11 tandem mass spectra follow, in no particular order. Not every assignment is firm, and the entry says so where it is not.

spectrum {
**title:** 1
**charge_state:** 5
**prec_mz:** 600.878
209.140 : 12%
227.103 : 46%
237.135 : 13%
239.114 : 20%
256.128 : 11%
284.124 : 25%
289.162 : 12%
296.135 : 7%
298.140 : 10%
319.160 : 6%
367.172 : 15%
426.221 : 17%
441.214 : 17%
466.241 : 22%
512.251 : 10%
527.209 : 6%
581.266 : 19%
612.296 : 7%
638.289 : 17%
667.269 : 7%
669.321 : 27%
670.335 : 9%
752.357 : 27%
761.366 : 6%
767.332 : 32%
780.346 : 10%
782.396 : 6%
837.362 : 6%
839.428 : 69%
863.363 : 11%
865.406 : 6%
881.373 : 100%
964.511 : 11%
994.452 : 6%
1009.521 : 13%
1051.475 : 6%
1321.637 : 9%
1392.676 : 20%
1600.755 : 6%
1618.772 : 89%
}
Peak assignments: -
Sequence: unassigned

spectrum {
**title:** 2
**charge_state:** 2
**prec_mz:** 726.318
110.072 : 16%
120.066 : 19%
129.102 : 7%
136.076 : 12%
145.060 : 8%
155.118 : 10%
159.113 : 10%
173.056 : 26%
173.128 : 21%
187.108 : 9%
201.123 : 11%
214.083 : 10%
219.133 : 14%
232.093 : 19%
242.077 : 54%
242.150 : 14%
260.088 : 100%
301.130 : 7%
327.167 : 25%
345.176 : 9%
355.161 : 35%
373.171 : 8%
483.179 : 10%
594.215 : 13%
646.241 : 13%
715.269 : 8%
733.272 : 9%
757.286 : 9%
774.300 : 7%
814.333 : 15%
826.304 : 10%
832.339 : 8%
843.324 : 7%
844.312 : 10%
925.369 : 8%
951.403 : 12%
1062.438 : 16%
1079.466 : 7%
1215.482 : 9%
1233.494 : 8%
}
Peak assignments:
m/z 120.066: y1 +T
m/z 219.133: y2 +V
m/z 951.403: y8
m/z 1079.466: y9 +Q
m/z 173.056: b2 +DG
m/z 260.088: b3 +S
m/z 373.171: b4 +I
m/z 1233.494: b11
m/z 201.123: y2-18
m/z 832.339: y7-18
m/z 1062.438: y9-17
m/z 242.077: b3-18
m/z 355.161: b4-18
m/z 1215.482: b11-18
m/z 145.060: a2
m/z 232.093: a3
m/z 345.176: a4
m/z 159.113: int. SV-28
m/z 187.108: int. SV
m/z 242.150: int. IQ
m/z 301.130: int. HY
m/z 483.179: int. TDEH
m/z 110.072: imm(H)
m/z 136.076: imm(Y)
Sequence: DGSIQTDEHYSVT
Reliability: 99%
Mods: none
Monoisotopic mass: 1450.6212 Da
Cleavage: one end was not made by the enzyme
Residues whose order the peaks leave open: D1-G2, T6-S11

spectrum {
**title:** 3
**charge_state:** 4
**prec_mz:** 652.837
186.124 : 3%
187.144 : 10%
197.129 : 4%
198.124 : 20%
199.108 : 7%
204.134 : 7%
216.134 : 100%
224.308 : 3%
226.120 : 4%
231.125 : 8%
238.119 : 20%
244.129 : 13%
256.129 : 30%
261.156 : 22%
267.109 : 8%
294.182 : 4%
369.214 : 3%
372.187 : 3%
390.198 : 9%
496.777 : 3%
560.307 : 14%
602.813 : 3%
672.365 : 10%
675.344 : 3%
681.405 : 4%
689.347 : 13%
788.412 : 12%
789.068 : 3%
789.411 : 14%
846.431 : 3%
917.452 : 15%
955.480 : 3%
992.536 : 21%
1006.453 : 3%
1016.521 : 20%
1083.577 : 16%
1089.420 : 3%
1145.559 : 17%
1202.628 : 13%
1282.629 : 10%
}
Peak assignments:
m/z 204.134: y2 +GK
m/z 261.156: y3 +G
m/z 390.198: y4 +E
m/z 560.307: y6 +GI
m/z 689.347: y7 +E
m/z 788.412: y8 +V
m/z 917.452: y9 +E
m/z 1016.521: y10 +V
m/z 1145.559: y11 +E
m/z 1282.629: y12 +H
m/z 789.068: y22^3
m/z 244.129: b2 +[+57.0215]-SV
m/z 846.431: b15^2
m/z 186.124: y2-18
m/z 372.187: y4-18
m/z 226.120: b2-18
m/z 216.134: a2
m/z 267.109: int. HE
Sequence: [+57.0215]-SVSSLDLRPGEKHEVEVEGIEGGK
Reliability: 35%

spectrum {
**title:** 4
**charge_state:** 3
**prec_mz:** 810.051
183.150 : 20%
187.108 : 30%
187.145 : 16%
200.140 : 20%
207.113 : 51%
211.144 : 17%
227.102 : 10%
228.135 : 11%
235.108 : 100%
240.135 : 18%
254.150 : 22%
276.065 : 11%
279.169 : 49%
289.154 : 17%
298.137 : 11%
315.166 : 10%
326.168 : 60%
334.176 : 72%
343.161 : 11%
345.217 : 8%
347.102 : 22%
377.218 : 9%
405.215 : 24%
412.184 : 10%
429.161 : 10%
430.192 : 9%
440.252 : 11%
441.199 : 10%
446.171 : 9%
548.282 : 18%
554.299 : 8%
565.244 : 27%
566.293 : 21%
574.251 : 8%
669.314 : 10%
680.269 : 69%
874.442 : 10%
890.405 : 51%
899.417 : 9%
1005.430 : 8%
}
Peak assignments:
m/z 279.169: y2 +IF
m/z 235.108: b2 +YA
m/z 334.176: b3 +V
m/z 405.215: b4 +A
m/z 565.244: b5 +C[+57.0215]
m/z 680.269: b6 +D
m/z 890.405: b8 +PI
m/z 1005.430: b9 +D
m/z 207.113: a2
m/z 377.218: a4
m/z 183.150: int. PI-28
m/z 187.108: int. VS
m/z 200.140: int. NL-28
m/z 211.144: int. PI
m/z 228.135: int. NL
m/z 276.065: int. C[+57.0215]D
m/z 315.166: int. SNL
m/z 326.168: int. DPI
m/z 343.161: int. NLD
m/z 347.102: int. AC[+57.0215]D
m/z 430.192: int. SNLD
m/z 441.199: int. DPID
m/z 446.171: int. VAC[+57.0215]D
Sequence: YAVAC[+57.0215]DPIDGSSNLDAGVSVGTIF
Reliability: 90%
Mods: carbamidomethylation on C5
Monoisotopic mass: 2427.1264 Da
Cleavage: one end was not made by the enzyme
Residues whose order the peaks leave open: Y1-A2, P7-I8, G10-T22, I23-F24

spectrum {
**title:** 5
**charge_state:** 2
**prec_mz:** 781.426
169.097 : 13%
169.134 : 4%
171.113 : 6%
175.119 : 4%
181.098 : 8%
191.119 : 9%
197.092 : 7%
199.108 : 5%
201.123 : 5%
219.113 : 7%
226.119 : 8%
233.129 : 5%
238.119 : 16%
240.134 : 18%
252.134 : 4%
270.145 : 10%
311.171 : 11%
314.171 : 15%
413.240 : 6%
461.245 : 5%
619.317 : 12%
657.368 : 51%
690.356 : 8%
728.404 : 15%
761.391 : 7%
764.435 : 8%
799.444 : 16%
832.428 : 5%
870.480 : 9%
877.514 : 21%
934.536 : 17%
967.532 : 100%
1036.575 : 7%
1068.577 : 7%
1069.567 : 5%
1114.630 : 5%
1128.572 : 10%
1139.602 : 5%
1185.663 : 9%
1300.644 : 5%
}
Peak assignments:
m/z 169.097: b2 +AP
m/z 270.145: b3 +T
m/z 764.435: b9
m/z 877.514: b10 +L
m/z 934.536: b11 +G
m/z 252.134: b3-18
m/z 1114.630: b13-18
m/z 1185.663: b14-18
Sequence: APTPGGLGLLGPTAATPA
Reliability: 65%

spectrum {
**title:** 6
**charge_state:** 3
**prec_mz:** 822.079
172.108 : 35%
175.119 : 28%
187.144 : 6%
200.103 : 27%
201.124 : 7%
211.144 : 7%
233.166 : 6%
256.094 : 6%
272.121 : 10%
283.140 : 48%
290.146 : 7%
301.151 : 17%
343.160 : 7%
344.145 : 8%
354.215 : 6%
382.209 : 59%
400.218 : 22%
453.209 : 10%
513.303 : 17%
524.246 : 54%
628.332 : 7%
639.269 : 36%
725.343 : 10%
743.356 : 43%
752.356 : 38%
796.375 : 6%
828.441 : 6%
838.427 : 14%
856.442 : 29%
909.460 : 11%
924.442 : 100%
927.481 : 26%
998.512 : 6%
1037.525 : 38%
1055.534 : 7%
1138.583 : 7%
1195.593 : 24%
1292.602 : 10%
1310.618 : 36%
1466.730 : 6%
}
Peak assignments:
m/z 175.119: y1 +R
m/z 290.146: y2 +D
m/z 453.209: y3 +Y
m/z 524.246: y4 +A
m/z 639.269: y5 +D
m/z 752.356: y6 +L
m/z 924.442: y8 +TA
m/z 1037.525: y9 +I
m/z 1138.583: y10 +T
m/z 1195.593: y11 +G
m/z 1310.618: y12 +D
m/z 200.103: b2 +[+57.0215]-AA
m/z 301.151: b3 +T
m/z 400.218: b4 +V
m/z 513.303: b5 +I
m/z 628.332: b6 +D
m/z 743.356: b7 +D
m/z 856.442: b8 +L
m/z 927.481: b9 +A
m/z 998.512: b10 +A
m/z 1055.534: b11 +G
m/z 1292.602: y12-18
m/z 796.375: y16-17^2
m/z 283.140: b3-18
m/z 382.209: b4-18
m/z 725.343: b7-18
m/z 838.427: b8-18
m/z 909.460: b9-18
m/z 172.108: a2
m/z 828.441: a8
m/z 201.124: int. TV
m/z 272.121: int. GVD
m/z 343.160: int. AGVD
m/z 344.145: int. IDD
Sequence: [+57.0215]-AATVIDDLAAGVDGTITALDAYDR
Reliability: 75%

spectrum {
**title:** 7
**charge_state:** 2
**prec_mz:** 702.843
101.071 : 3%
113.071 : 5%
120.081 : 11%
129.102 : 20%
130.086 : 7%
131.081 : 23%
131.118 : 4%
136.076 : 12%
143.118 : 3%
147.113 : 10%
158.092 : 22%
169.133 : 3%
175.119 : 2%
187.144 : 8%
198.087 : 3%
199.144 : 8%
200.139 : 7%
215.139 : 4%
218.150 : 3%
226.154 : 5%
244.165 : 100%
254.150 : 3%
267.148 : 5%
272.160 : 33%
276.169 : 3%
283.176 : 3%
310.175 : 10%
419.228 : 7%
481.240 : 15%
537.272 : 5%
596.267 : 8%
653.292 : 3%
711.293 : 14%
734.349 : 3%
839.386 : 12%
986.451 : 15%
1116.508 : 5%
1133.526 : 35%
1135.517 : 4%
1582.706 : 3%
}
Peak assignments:
m/z 147.113: y1 +K
m/z 310.175: y2 +Y
m/z 481.240: y4 +GN
m/z 596.267: y5 +D
m/z 711.293: y6 +D
m/z 839.386: y7 +K
m/z 986.451: y8 +F
m/z 1133.526: y9 +F
m/z 272.160: b2 +[+57.0215]-TI
m/z 419.228: b3 +F
m/z 129.102: y1-18
m/z 130.086: y1-17
m/z 1116.508: y9-17
m/z 254.150: b2-18
m/z 131.081: a1
m/z 244.165: a2
m/z 276.169: int. FK
m/z 120.081: imm(F)
m/z 136.076: imm(Y)
Sequence: [+57.0215]-TIFFKDDGNYK
Reliability: 65%

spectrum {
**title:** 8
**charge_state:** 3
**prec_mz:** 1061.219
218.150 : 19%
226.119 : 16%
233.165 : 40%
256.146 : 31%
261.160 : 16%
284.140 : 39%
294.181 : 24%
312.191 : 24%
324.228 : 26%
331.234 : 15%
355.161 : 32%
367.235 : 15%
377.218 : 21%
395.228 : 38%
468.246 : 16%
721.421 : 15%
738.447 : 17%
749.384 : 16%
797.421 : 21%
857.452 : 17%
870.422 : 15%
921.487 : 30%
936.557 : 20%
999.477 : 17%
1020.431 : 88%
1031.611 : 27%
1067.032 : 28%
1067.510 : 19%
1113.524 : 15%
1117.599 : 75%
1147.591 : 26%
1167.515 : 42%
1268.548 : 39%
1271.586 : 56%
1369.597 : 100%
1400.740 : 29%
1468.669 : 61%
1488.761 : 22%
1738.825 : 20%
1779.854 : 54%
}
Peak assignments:
m/z 218.150: y2 +AK
m/z 331.234: y3 +I
m/z 797.421: y7
m/z 999.477: y9 +SD
m/z 1113.524: y10 +N
m/z 1271.586: y12 +GT
m/z 1738.825: y17
m/z 1067.032: y21^2
m/z 738.447: b8
m/z 936.557: b10 +PT
m/z 721.421: b8-17
m/z 1031.611: b11-18
m/z 226.119: int. PGA
m/z 294.181: int. PTI-18
m/z 312.191: int. PTI
m/z 355.161: int. PGAE
m/z 395.228: int. IPPS
m/z 468.246: int. PGAEL
Sequence: ILIAVGGNPTIPPSIPGAELGTNSDGFFDIAK
Reliability: 90%
Mods: none
Monoisotopic mass: 3180.6707 Da
Residues whose order the peaks leave open: I1-N8, P9-T10, P12-I15, P16-L20, G21-T22, S24-D25, G26-D29, A31-K32

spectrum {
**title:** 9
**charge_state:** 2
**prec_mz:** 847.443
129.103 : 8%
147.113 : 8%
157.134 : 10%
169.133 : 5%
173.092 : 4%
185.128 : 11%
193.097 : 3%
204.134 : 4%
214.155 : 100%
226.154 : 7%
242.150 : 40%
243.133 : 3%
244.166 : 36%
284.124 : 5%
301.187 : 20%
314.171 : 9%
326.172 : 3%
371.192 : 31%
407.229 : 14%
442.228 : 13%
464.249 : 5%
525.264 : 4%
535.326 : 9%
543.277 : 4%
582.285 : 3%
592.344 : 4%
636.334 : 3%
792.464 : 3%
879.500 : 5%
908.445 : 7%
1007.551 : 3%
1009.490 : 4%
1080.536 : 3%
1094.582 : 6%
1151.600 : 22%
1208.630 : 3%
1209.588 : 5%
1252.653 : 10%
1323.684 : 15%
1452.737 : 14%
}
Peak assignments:
m/z 147.113: y1 +K
m/z 244.166: y2 +P
m/z 407.229: y3 +Y
m/z 535.326: y4 +K
m/z 792.464: y7 +GTV
m/z 879.500: y8 +S
m/z 1007.551: y9 +Q
m/z 1094.582: y10 +S
m/z 1151.600: y11 +G
m/z 1252.653: y12 +T
m/z 1323.684: y13 +A
m/z 1452.737: y14 +E
m/z 242.150: b2 +[+57.0215]-AL
m/z 371.192: b3 +E
m/z 442.228: b4 +A
m/z 543.277: b5 +T
m/z 129.103: y1-18
m/z 226.154: y2-18
m/z 525.264: b5-18
m/z 582.285: b6-18
m/z 214.155: a2
m/z 173.092: int. AT
m/z 243.133: int. LE
m/z 314.171: int. LEA
Sequence: [+57.0215]-ALEATGSQSGTVKYPK
Reliability: 70%

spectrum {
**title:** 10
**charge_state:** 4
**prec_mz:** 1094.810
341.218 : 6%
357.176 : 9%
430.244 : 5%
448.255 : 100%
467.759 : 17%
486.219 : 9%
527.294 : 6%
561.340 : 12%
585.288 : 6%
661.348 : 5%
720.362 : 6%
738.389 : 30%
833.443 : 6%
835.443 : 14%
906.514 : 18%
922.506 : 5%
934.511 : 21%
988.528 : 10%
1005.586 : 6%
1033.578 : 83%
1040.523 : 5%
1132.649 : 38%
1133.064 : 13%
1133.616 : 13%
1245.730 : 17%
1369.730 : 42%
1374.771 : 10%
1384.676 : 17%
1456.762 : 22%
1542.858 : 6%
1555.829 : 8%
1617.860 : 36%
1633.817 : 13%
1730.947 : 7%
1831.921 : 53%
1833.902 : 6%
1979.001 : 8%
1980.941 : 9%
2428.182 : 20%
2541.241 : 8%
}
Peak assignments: -
Sequence: no peptide assigned

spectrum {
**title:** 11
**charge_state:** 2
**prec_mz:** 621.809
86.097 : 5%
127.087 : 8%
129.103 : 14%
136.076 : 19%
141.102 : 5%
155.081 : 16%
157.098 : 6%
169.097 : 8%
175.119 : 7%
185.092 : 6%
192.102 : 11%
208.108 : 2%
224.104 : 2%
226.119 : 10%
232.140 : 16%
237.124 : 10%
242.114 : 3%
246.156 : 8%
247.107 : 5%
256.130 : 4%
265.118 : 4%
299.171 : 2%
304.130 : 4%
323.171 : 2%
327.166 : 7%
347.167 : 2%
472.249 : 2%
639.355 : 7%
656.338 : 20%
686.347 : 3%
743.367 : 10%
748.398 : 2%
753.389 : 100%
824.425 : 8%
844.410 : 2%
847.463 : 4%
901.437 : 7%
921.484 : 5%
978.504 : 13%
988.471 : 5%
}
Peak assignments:
m/z 175.119: y1 +R
m/z 246.156: y2 +A
m/z 472.249: y4 +PE
m/z 656.338: y6 +PS
m/z 753.389: y7 +P
m/z 824.425: y8 +A
m/z 921.484: y9 +P
m/z 978.504: y10 +G
m/z 265.118: b2 +YT
m/z 247.107: b2-18
m/z 304.130: b3-18
m/z 237.124: a2
m/z 127.087: int. GP-28
m/z 141.102: int. PA-28
m/z 155.081: int. GP
m/z 157.098: int. PS-28
m/z 169.097: int. PA
m/z 185.092: int. PS
m/z 226.119: int. GPA
m/z 256.130: int. TGP
m/z 323.171: int. GPAP
m/z 327.166: int. TGPA
m/z 136.076: imm(Y)
Sequence: YTGPAPPSPEAR
Reliability: 99%
Mods: none
Monoisotopic mass: 1241.6041 Da
Cleavage: one end was not made by the enzyme
Residues whose order the peaks leave open: Y1-T2, P7-S8, P9-E10

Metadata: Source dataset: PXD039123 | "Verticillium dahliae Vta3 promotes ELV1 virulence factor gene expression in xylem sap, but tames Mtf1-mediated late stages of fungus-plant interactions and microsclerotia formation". The specimen is from Verticillium dahliae JR2. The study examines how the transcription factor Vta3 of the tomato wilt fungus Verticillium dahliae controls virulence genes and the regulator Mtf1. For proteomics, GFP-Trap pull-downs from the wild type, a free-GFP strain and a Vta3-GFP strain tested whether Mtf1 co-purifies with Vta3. Mycelium grown 5 days in potato dextrose medium; protein extraction, GFP-Trap agarose pull-down, chloroform-methanol extraction, trypsin digest with RapiGest, StageTip cleanup; nanoLC-MS/MS on Q Exactive HF (HCD), MaxQuant/Perseus label-free analysis. enzyme=trypsin. Instrument | Q Exactive HF. Processing: isotope clusters collapsed and converted to charge 1; other peaks left as measured.